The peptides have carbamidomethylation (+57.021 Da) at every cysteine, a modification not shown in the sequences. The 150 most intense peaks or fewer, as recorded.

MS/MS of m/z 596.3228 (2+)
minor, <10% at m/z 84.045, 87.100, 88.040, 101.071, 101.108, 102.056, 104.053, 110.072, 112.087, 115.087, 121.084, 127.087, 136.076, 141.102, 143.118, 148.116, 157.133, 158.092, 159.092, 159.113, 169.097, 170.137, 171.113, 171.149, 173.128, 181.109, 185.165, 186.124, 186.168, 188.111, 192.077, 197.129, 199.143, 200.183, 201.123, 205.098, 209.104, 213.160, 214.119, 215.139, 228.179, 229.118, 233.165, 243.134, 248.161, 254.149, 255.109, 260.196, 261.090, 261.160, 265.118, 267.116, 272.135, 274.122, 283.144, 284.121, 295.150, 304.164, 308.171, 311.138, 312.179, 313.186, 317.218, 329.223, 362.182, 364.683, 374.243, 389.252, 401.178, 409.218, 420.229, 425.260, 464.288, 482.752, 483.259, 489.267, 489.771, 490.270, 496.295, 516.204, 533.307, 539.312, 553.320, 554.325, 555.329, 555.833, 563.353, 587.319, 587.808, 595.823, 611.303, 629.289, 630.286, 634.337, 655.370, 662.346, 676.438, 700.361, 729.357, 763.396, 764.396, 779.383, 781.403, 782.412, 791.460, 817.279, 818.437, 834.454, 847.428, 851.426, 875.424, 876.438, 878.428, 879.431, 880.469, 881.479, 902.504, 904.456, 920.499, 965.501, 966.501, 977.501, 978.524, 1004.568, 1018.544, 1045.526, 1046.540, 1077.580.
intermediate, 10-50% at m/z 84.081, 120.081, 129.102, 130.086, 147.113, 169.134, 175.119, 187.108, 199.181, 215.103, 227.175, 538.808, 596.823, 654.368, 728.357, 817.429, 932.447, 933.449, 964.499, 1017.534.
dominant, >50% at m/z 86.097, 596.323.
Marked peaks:
- y1, 147.11
- y2, 260.20
- y3, 317.22
- y4, 464.29
- y5, 563.35
- y6, 676.44
- y7, 791.46
- y9^2, 538.81
- b2, 272.14
- b3, 401.18
- b4, 516.20
- b5, 629.29
- b6, 728.36
- b6^2, 364.68
- b7, 875.42
- b8, 932.45
- b9, 1045.53
- y1-H2O, 129.10
- y1-NH3, 130.09
- y8-H2O, 902.50
- b2-NH3, 255.11
- a1, 88.04
- a6, 700.36
- a7, 847.43
- a8, 904.46
- a9, 1017.53
- p-H2O^2, 587.32
- p-NH3^2, 587.81
- p^2, 596.32
- int(GI-CO), 143.12
- int(GI), 171.11
- int(LV-CO), 185.17
- int(DL-CO), 201.12
- int(FG), 205.10
- int(LV), 213.16
- int(DL), 229.12
- int(VFG), 304.16
- immonium E-H2O, 84.05
- immonium K-NH3, 84.08
- immonium L/I, 86.10
- immonium K, 101.11
- immonium E, 102.06
- immonium R-NH3, 112.09
- immonium F, 120.08
- immonium L/I M+1, 87.10
- immonium F M+1, 121.08
- y1 M+1, 148.12
- int(LV-CO) M+1, 186.17
- y9^2 M+1, 539.31
- p^2 M+1, 596.82
- b6 M+1, 729.36
- b8 M+1, 933.45
- a9 M+1, 1018.54
Peptide call: DREDLVFGIK (99%)
Modifications: none | Formula: C53H86N14O17 | Explained intensity: 58% | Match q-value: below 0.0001 | Precursor neutral mass: 1190.631 Da

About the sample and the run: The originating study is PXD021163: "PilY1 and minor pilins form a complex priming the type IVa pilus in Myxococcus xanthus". Sample species: Myxococcus xanthus DK 1622. Sample conditions: strain: DK1622 derivative. The protease used was trypsin. Instrument | Q Exactive.